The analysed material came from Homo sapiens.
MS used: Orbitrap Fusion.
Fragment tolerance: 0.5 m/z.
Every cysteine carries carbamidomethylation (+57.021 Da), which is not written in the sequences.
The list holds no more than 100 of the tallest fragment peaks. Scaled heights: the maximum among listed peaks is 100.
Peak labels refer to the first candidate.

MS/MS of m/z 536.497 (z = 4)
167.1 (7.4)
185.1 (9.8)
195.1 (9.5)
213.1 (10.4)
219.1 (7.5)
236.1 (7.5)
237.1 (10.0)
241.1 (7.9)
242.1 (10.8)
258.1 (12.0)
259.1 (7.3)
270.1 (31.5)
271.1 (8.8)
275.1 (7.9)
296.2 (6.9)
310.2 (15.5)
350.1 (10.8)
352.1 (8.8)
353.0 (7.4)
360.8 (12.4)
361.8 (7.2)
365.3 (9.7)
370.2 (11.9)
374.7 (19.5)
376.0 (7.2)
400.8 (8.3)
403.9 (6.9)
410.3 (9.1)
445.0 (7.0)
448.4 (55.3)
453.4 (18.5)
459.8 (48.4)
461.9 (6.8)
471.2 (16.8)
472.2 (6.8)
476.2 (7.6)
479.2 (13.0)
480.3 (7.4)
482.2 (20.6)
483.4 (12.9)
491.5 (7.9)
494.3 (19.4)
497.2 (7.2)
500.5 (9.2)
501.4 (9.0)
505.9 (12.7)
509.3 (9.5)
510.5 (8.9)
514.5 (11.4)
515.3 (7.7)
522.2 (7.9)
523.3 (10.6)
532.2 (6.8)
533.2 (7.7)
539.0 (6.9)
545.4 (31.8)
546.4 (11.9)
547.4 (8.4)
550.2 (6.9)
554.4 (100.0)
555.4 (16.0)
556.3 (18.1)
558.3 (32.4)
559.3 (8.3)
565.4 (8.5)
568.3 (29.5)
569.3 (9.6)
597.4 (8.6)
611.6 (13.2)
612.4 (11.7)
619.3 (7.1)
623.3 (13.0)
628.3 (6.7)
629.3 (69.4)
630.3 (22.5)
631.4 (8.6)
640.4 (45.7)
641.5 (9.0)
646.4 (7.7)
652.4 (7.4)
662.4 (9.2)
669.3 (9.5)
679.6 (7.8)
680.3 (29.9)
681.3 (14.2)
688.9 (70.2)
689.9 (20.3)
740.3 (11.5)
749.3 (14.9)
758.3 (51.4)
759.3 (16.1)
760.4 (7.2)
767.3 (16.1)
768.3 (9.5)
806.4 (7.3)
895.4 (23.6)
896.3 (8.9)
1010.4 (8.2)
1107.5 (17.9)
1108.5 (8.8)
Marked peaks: 554.4 -> y10 2+, 688.9 -> y13 2+, 629.3 -> y6, 448.4 -> y8 2+, 758.3 -> y7, 459.8 -> y13 3+, 640.4 -> y12 2+, 558.3 -> y5, 545.4 -> y10-H2O 2+, 680.3 -> b6, 895.4 -> y8, 630.3 -> y6 isotope, 494.3 -> b4, 1107.5 -> y10, 471.2 -> y4, 767.3 -> b7, 759.3 -> y7 isotope, 681.3 -> b6 isotope, 623.3 -> b5, 505.9 -> y9 2+ or b14 3+, 370.2 -> y3, 740.3 -> y7-H2O, 242.1 -> y2, 185.1 -> y1, 365.3 -> b3, 768.3 -> b7 isotope, 896.3 -> y8 isotope, 1108.5 -> y10 isotope, 559.3 -> y5 isotope, 1010.4 -> y9, 476.2 -> b4-H2O, 236.1 -> b2, 219.1 -> b2-NH3, 167.1 -> y1-H2O, 472.2 -> y4 isotope
Proposed peptides:
- K[Label:13C(6)15N(2)]VEEEGSPGDPDHEASTQGR[Label:13C(6)15N(4)] [very strong]
Share of listed intensity explained: 55%
Bond coverage: 17 of 19
From protein: Opioid growth factor receptor (OGFR, Q9NZT2)
Protein positions: 309-328
Taxon: Homo sapiens
Neutral mass: 2141.959 Da
Order not fixed by the main ion series: K1-V2, G9-D10